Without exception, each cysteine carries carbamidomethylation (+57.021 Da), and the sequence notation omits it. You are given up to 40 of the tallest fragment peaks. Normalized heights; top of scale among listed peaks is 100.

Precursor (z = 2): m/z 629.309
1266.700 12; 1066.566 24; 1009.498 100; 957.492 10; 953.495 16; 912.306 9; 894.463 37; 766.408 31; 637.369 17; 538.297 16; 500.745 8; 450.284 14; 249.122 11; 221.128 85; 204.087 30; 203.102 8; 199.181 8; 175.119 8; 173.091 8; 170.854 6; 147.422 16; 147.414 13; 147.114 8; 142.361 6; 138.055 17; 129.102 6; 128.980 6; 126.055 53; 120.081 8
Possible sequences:
  TFDQEVSYLR | 99%
Monoisotopic mass: 1256.6037 Da | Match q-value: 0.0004 | Measured neutral mass: 1256.603 Da | Order taken from the database: T1-F2, S7-L9
Interpreted peaks: imm(F) at 120.081, y1 at 175.119, a2 at 221.128, b2 at 249.122, y4 at 538.297, y5 at 637.369, y6 at 766.408, y7 at 894.463, y8 at 1009.498

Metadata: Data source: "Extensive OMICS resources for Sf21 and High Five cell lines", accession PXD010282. The study covers Spodoptera frugiperda and Trichoplusia ni. The sample: strain: High Five; material: cells; extract: tryptic peptides, high pH reversed-phase prefractionated; method: MaxQuant Andromeda peak list, HCD FTMS. Digestion of the proteins employed trypsin. Multiply charged fragments may be listed at their singly charged m/z, since the data were charge-deconvoluted.